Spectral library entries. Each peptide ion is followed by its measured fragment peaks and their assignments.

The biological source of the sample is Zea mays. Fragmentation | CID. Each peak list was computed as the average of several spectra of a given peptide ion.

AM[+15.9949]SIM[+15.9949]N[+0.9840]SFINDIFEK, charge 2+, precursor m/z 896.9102
306.105 : 20 [b3]
313.149 : 14
377.183 : 14
401.177 : 37 [b4-H2O]
421.240 : 15
423.214 : 28 [y3]
461.199 : 13
473.237 : 14
473.264 : 14
502.226 : 13 [b5-CH4SO]
536.301 : 14 [y4]
566.222 : 29 [b5]
602.275 : 19
611.255 : 16
613.364 : 48
639.272 : 16
645.275 : 13
651.335 : 24 [y5]
654.776 : 22
688.304 : 24
690.810 : 27
695.323 : 14
695.803 : 62
704.316 : 24
720.885 : 15
732.273 : 17
739.828 : 38
740.336 : 100
744.360 : 18 [y12++]
751.280 : 17 [b7-NH3]
765.363 : 66 [y6]
783.462 : 32
787.860 : 22 [y13++]
788.865 : 30
793.338 : 17
794.398 : 15
799.360 : 23
810.732 : 13
811.401 : 23
813.862 : 50
832.899 : 20
864.902 : 39 [p-CH4SO++]
866.364 : 13
869.902 : 14
873.418 : 14
878.453 : 19 [y7]
878.479 : 13
887.892 : 22 [p-H2O++]
888.396 : 45 [p-NH3++]
894.658 : 15
898.942 : 41
916.352 : 17
944.326 : 14
1018.443 : 13
1026.519 : 18
1065.602 : 26
1071.415 : 17
1109.515 : 21
1160.051 : 37
1215.605 : 19
1227.590 : 16 [y10]
1228.578 : 22 [y10 isotope]
1229.566 : 22 [y10 2nd isotope]
1267.627 : 14
Confidence in the match: confident

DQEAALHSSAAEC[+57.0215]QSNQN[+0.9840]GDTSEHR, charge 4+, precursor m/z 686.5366
264.086 : 11
383.177 : 22 [b7++]
458.689 : 10 [y8++]
479.203 : 14
499.715 : 15
500.222 : 24
512.192 : 12
515.201 : 12 [b5]
522.725 : 15 [y9++]
533.234 : 10
541.239 : 12 [b11++]
549.217 : 18
564.733 : 13
571.743 : 12
572.226 : 12
575.756 : 10
579.734 : 17 [y10++]
597.251 : 11 [b12-NH3++]
606.179 : 12
615.246 : 20
623.245 : 10 [y11++]
629.298 : 27 [y5]
631.765 : 11
645.256 : 10
649.257 : 12
658.030 : 12
668.325 : 14
672.778 : 11
674.015 : 10
678.020 : 23
678.276 : 26 [y12-H2O++]
679.112 : 11
679.255 : 16
680.617 : 12
682.030 : 11 [p-H2O++++]
682.240 : 11
682.273 : 11 [p-NH3++++]
683.274 : 14
707.289 : 11
749.312 : 11
749.780 : 22 [b14++]
759.282 : 11
761.632 : 10
767.305 : 44 [y13++]
776.810 : 11
785.318 : 23
790.993 : 38 [y22+++]
791.659 : 11
793.330 : 10 [b15++]
801.328 : 13 [y7]
822.997 : 11
828.339 : 18
829.004 : 20
831.992 : 12
833.330 : 11
834.008 : 100 [y23+++]
870.354 : 16
871.678 : 24
877.022 : 10
916.363 : 40 [y8]
990.388 : 21
1005.415 : 13
1044.417 : 14 [y9]
1055.381 : 10
Confidence in the match: confident